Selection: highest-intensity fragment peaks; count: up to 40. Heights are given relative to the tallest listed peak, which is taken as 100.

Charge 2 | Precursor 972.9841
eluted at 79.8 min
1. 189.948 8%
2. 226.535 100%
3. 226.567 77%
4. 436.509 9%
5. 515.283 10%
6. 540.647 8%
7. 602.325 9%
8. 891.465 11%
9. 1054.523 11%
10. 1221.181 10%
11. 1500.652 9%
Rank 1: ITETFAEVYFAASPAEAK
Estimated probability: 60%
Competing matches: none
Measured neutral mass: 1943.954 Da
What each peak is:
1. 189.948 8% = unassigned
2. 226.535 100% = unassigned
3. 226.567 77% = unassigned
4. 436.509 9% = unassigned
5. 515.283 10% = y5
6. 540.647 8% = unassigned
7. 602.325 9% = y6
8. 891.465 11% = y9
9. 1054.523 11% = b9
10. 1221.181 10% = unassigned
11. 1500.652 9% = unassigned

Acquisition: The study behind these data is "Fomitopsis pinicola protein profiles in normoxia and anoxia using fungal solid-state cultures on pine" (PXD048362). organism=Fomitopsis pinicola. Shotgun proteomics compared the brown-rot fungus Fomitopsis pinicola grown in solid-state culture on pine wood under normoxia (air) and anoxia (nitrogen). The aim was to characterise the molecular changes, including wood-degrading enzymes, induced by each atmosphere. Digestion was done with trypsin. Tandem mass spectra were obtained on Orbitrap Exploris 480.